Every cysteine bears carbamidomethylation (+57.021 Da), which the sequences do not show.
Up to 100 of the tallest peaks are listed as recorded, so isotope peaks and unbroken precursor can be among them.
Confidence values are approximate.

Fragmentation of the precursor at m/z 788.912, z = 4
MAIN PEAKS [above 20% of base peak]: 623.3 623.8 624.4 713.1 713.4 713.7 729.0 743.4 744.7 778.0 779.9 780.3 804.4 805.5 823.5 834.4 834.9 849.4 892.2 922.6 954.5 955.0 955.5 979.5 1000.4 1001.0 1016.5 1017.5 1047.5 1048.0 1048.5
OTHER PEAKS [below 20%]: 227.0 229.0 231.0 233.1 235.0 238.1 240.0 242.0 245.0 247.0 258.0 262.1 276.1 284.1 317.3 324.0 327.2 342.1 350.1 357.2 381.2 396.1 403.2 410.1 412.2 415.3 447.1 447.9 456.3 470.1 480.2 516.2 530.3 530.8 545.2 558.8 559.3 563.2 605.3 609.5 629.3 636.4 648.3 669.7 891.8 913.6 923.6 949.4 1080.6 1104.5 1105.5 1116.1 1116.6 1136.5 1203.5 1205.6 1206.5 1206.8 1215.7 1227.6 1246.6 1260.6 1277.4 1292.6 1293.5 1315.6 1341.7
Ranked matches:
* RLGAPAGTVVHGEPLPDFGGAHPDPNLVYAK - 99%
Modified residues: none | Share of listed intensity explained: 52% | Bond coverage: 15 of 30 | Measured neutral mass: 3151.619 Da
Peak labels: 381.2 y(3) +YAK, 480.2 y(4) +V, 804.4 y(7) +PNL, 1016.5 y(9) +PD, 743.4 y(14)(2+), 849.4 y(16)(2+) +PD, 954.5 y(18)(2+) +PL, 1047.5 y(20)(2+) +GE, 1116.1 y(21)(2+) +H, 744.7 y(21)(3+), 327.2 b(3) +RLG, 623.3 b(7), 823.5 b(9) +TV, 412.2 b(9)(2+), 922.6 b(10) +V, 530.3 b(11)(2+) +H, 559.3 b(12)(2+) +G, 623.8 b(13)(2+) +E, 834.9 b(17)(2+), 1001.0 b(21)(2+), 713.1 b(22)(3+) +H, 891.8 b(27)(3+), 979.5 b(29)(3+) +VY, 1136.5 y(10)-NH3, 605.3 b(7)-H2O, 1227.6 b(13)-H2O, 805.5 y(7)+i, 923.6 b(10)+i, 1017.5 y(9)+i

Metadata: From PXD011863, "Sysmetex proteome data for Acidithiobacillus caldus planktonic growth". The sample analysed here came from Acidithiobacillus caldus. Sample conditions: material: planktonic cells. The protein sample was treated with trypsin for digestion. Measured on LTQ Orbitrap Elite. Expect fragment mass errors of up to 0.5 m/z.